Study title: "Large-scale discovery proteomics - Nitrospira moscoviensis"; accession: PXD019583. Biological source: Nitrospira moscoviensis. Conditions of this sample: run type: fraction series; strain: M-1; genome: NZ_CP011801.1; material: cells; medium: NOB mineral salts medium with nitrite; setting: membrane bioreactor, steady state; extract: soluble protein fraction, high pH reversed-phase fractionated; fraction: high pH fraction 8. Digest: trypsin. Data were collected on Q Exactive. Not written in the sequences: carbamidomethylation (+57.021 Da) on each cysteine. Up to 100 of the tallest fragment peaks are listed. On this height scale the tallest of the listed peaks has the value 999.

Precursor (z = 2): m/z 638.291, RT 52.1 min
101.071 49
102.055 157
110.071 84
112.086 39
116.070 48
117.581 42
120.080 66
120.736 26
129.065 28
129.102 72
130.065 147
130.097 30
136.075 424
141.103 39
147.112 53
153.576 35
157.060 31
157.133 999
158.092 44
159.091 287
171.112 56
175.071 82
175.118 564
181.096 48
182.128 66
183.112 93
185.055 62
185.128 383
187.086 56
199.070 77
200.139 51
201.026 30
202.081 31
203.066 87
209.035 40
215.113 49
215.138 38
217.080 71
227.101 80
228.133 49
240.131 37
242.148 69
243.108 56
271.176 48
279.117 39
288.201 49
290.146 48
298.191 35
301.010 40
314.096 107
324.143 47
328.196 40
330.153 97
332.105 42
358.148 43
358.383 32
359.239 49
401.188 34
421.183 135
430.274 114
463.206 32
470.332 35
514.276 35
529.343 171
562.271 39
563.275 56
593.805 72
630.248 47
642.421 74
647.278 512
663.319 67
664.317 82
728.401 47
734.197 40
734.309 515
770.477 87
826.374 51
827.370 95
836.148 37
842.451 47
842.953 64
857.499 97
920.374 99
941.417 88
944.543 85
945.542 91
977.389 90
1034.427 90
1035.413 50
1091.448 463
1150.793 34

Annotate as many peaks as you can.
y1: 175.12
y2: 290.15
y3: 421.18
y5: 647.28
y6: 734.31
y9: 1034.43
y10: 1091.45
b2: 185.13
b3: 242.15
y1-NH3: 158.09
y5-NH3: 630.25
a2: 157.13
internal LG: 171.11
internal PE: 227.10
internal LGG: 228.13
internal GGGW: 358.15
immonium E: 102.06
immonium R-NH3: 112.09
immonium W: 159.09

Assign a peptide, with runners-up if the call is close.
1. ALGGGWSPEMDR	99%
Apparently also in the isolation window: DSESSQIVAAIR/2 at m/z 638.33, with b2 203.07, y2 288.20, b3 332.11, y3 359.24, y4 430.27, y5 529.34, y6 642.42, y9 944.54